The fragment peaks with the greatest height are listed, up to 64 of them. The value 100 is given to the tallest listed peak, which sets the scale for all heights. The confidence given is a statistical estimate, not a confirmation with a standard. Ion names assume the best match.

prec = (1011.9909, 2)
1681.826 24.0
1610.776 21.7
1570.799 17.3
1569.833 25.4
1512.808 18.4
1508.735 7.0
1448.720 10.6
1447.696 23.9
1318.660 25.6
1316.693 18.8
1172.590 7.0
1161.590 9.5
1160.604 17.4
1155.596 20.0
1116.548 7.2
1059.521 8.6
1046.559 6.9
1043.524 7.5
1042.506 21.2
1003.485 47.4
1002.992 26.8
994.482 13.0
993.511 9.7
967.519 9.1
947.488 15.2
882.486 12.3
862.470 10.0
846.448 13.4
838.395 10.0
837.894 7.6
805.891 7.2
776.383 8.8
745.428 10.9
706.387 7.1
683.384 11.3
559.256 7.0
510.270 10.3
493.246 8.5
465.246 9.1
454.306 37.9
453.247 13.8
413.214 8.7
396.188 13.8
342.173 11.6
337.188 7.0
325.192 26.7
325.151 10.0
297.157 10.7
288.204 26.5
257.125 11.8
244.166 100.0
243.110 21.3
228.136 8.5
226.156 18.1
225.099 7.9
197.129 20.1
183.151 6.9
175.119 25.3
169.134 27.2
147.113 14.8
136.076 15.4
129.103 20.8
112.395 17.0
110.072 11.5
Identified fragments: 175.119 -> y1 +R, 745.428 -> y6, 882.486 -> y7 +H, 1042.506 -> y8 +C(+57.02), 1155.596 -> y9 +L, 1318.660 -> y10 +Y, 1447.696 -> y11 +E, 1610.776 -> y12 +Y, 805.891 -> y12(2+), 1681.826 -> y13 +A, 243.110 -> b2 +QN, 342.173 -> b3 +V, 413.214 -> b4 +A, 225.099 -> b2-H2O, 325.151 -> b3-NH3, 396.188 -> b4-NH3, 559.256 -> b5-NH3, 1002.992 -> parent-H2O(2+), 1003.485 -> parent-NH3(2+), 110.072 -> immonium H, 136.076 -> immonium Y
Plausible peptides:
- QNVAYEYLC(+57.02)HLEEAKR, probability 99%
Mods: carbamidomethylation on C9 | Molecular formula: C88H135N25O28S | Theoretical neutral mass: 2021.9629 Da | Precursor error: +2.1 ppm | Matched intensity: 36% | Protein: Ras GTPase-activating-like protein IQGAP1 (IQGAP1, P46940) | Position in protein: 37-52 | Species: Homo sapiens | Neutral mass: 2021.967 Da

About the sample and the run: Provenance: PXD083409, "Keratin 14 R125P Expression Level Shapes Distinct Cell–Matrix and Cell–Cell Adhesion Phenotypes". The sample analysed here came from Homo sapiens. Sample conditions: material: integrin adhesion complexes from keratinocytes; time: 72 h culture; extract: DTBP-crosslinked integrin adhesion complex isolation, in-gel trypsin digestion. Proteolysis: trypsin. MS/MS acquired on Q Exactive HF.